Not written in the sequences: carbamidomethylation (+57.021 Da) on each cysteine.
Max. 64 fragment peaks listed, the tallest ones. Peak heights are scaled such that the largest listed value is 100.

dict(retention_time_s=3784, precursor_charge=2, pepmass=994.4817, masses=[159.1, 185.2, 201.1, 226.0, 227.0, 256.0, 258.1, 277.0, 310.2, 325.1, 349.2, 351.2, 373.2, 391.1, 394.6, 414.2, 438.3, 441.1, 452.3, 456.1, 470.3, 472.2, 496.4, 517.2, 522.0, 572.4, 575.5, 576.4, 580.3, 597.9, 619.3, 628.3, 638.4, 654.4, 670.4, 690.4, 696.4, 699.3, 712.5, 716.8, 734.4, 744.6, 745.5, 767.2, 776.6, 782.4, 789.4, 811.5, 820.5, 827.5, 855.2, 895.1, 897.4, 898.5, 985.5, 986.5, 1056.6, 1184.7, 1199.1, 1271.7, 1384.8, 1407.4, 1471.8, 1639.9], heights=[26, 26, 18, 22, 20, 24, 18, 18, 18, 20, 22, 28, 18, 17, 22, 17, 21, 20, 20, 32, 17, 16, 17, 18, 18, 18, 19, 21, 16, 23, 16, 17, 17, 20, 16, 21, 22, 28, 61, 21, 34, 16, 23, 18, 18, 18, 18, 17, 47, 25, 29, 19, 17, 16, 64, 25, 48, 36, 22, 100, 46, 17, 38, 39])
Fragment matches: 185.2 = y1 +R[Label:13C(6)15N(4)] | 470.3 = y4 +ATL | 712.5 = y6 +LE | 827.5 = y7 +D | 898.5 = y8 +A | 1056.6 = y10 +AS | 1184.7 = y11 +Q | 1271.7 = y12 +S | 1384.8 = y13 +L | 1471.8 = y14 +S | 1639.9 = y16 +PA | 820.5 = y16++ | 349.2 = b3 +TCS | 517.2 = b5 +PA | 452.3 = y4-H2O | 699.3 = b7-H2O | 576.4 = a6
First choice: TCSPASLSQASADLEATLR[Label:13C(6)15N(4)], 99%
Modified residues: a heavy SILAC label on R19
Molecular formula: C74[13C]6H136N20[15N]4O32S
Monoisotopic mass: 1986.9556 Da
Precursor error: -3.4 ppm
Cleavages seen: 11 of 18

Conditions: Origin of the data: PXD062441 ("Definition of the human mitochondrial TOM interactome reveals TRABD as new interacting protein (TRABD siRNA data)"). Organism: Homo sapiens. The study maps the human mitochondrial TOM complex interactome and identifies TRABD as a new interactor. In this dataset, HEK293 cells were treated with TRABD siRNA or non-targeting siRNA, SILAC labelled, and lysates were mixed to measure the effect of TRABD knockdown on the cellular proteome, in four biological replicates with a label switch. Peptides were generated by digestion with trypsin. The instrument was Orbitrap Ascend, and the fragmentation method was HCD. Expect fragment mass errors of up to 0.5 m/z.